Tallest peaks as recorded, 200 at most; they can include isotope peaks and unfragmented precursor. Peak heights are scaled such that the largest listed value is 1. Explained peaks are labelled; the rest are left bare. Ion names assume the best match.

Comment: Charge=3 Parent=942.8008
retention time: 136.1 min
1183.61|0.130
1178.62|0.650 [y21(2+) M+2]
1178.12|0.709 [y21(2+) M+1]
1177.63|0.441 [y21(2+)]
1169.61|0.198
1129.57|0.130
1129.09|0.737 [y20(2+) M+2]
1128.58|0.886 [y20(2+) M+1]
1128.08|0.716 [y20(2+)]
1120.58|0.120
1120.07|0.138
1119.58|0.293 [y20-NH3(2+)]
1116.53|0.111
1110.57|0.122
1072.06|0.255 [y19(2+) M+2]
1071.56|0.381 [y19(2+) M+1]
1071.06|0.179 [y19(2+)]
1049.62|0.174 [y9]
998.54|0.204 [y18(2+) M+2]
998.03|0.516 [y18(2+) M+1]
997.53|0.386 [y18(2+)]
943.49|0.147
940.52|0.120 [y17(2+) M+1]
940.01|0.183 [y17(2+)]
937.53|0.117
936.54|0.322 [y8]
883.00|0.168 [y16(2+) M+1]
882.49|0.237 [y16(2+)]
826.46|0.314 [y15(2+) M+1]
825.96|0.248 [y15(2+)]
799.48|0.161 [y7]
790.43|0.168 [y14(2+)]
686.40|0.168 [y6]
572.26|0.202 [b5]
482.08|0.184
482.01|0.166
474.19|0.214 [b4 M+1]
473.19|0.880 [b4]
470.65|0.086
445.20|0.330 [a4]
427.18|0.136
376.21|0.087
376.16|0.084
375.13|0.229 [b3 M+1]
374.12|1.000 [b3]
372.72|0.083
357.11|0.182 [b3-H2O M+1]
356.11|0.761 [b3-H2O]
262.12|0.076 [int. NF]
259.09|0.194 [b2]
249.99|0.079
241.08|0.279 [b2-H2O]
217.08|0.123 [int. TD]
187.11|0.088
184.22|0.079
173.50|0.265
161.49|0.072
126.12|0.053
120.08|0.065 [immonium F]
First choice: [Formyl]-ETDVVNFDDIASSENLLHLTANRPK (good)
Mods: formylation on the N-terminus
Calculated monoisotopic mass: 2825.3832 Da
Mass error: -0.9 ppm
Intensity explained: 83%
Bonds covered: 14 of 24
From protein: CD2-associated protein (CD2AP, Q9Y5K6)
Location: 471-495
Neutral mass: 2825.381 Da

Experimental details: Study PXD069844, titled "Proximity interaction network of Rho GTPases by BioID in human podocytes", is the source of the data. The origin of the sample is Homo sapiens. Sample conditions: material: immortalized podocytes, streptavidin pulldown; treatment: BioID bait Rac1; genotype: wild type. Digested with trypsin. The instrument used was Orbitrap Fusion.